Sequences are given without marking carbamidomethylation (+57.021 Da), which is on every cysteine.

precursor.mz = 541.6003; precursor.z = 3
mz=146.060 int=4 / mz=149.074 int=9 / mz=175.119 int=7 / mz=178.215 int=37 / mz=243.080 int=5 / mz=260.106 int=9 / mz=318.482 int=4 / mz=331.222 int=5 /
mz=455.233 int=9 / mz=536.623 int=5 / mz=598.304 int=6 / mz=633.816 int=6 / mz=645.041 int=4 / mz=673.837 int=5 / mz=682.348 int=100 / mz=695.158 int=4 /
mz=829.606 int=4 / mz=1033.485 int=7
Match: MQPASAK[GG]WYDRR 90%
Chemical formula: C70H107N23O20S
Calculated monoisotopic mass: 1621.7783 Da
Precursor error: +0.4 ppm
Intensity explained: 66%
Bond coverage: 5 of 11
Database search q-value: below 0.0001
Peaks accounted for: 682.348 is y10++ | 260.106 is b2 | 455.233 is y10+++ | 175.119 is y1 | 598.304 is y8++ | 633.816 is y9++ | 331.222 is y2 | 673.837 is y10-NH3++ | 243.080 is b2-NH3

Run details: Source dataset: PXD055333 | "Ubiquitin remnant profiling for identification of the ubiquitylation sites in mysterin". The sample was prepared from Homo sapiens. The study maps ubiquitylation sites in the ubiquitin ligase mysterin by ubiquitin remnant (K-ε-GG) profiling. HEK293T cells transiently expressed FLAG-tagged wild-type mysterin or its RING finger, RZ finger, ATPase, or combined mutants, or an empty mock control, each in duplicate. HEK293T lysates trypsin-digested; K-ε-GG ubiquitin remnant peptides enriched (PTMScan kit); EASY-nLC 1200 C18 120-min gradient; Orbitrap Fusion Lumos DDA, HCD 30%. Sample details: strain: HEK293T; material: cells; extract: K-ε-GG ubiquitin remnant peptide enrichment. Digestion enzyme: trypsin. Peptides were fragmented with HCD and the spectra were recorded on Orbitrap Fusion Lumos.